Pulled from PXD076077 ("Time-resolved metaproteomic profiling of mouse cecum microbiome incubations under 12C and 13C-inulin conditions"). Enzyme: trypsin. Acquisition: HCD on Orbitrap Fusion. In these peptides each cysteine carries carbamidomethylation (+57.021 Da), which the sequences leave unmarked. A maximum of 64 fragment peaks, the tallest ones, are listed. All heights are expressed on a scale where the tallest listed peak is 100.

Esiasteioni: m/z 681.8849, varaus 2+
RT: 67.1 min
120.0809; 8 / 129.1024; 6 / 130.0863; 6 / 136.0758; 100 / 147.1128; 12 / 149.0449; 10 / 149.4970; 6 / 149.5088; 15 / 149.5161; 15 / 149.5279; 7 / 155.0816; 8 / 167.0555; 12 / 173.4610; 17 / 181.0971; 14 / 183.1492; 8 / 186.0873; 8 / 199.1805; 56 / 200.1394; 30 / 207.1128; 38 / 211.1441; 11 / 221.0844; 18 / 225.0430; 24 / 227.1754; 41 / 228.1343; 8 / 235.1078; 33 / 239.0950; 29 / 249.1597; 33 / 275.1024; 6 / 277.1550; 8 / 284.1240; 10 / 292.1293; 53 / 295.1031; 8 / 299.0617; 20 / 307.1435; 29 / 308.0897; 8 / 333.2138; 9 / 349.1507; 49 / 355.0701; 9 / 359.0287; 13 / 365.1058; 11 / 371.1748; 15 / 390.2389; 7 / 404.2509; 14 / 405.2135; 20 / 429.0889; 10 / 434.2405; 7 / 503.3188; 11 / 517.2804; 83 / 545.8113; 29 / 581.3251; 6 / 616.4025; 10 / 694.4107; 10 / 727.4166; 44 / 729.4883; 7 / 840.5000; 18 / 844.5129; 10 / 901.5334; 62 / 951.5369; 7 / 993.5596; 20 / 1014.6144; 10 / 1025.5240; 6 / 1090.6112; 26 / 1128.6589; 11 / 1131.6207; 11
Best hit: YANIGDIIVASVK - 0.99
PTMs: none; Backbone bonds with an ion: 10 of 12; Residues the ladder does not order: Y1-A2, S11-V12
Marked peaks: 136.0758 -> imm. Y, 901.5334 -> y9, 349.1507 -> b3, 207.1128 -> a2, 235.1078 -> b2, 404.2509 -> y4, 147.1128 -> y1, 1128.6589 -> y11, 503.3188 -> y5, 844.5129 -> y8, 616.4025 -> y6, 1014.6144 -> y10, 333.2138 -> y3, 729.4883 -> y7, 129.1024 -> y1-H2O, 130.0863 -> y1-NH3